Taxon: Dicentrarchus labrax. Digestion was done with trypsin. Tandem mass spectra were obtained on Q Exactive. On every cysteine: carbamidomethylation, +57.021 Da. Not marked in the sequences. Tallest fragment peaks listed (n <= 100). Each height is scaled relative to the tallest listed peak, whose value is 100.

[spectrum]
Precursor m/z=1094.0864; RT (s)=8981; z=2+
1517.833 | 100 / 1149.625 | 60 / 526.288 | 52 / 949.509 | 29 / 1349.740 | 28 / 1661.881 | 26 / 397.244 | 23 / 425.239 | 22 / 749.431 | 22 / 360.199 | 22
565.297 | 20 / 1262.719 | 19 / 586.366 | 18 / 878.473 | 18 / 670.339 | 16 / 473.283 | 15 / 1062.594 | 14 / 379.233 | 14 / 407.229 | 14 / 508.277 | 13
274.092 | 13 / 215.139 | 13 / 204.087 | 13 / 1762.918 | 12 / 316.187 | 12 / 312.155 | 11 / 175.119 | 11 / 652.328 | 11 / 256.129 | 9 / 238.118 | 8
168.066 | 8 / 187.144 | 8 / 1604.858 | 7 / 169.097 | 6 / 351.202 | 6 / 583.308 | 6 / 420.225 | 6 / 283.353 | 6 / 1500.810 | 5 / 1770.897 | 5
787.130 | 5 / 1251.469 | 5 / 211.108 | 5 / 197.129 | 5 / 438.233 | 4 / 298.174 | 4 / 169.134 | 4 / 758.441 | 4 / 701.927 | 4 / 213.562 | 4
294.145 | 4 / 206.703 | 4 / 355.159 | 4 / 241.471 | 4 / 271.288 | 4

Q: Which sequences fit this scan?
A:
- [Gln->pyro-Glu]-QVTITGSPASISLAEYLINAR | confident

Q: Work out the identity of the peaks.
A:
y14	1517.833
y10	1149.625
b5	526.288
y8	949.509
y12	1349.740
y16	1661.881
a4	397.244
b4	425.239
y6	749.431
y3	360.199
b6-H2O	565.297
y11	1262.719
y5	586.366
y7	878.473
b7	670.339
y4	473.283
y9	1062.594
b4-H2O	407.229
b5-H2O	508.277
internal TI	215.139
y17	1762.918
internal TIT	316.187
b3	312.155
y1	175.119
b7-H2O	652.328
internal SPA	256.129
internal SPA-H2O	238.118
internal TI-CO	187.144
y15	1604.858
internal PA	169.097
b6	583.308
y14-NH3	1500.810
b2	211.108
internal TI-H2O	197.129
internal TIT-H2O	298.174
b3-H2O	294.145

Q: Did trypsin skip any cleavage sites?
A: No.

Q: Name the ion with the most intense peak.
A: The identity of the m/z 1517.833 peak is y14: the last 14 residues (PASISLAEYLINAR), charge 1+.